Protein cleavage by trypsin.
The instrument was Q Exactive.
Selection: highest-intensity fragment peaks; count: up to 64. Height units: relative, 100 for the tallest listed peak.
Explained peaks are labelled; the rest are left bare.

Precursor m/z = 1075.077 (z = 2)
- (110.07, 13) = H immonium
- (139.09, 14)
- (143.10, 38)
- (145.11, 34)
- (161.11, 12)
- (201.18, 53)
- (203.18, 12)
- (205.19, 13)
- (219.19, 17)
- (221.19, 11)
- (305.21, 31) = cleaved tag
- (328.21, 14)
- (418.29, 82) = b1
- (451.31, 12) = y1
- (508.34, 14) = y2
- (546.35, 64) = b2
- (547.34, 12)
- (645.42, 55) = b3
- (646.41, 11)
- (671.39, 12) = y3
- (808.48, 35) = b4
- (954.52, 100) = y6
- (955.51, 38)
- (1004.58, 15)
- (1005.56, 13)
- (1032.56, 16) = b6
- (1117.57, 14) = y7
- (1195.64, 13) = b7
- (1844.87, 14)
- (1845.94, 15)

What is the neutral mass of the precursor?
2148.139 Da, from (m/z − 1.00728) × 2.

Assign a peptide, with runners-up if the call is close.
(+304.21)-IQVYSHYPGEYGK(+304.21)
Estimated confidence: almost certain, 99%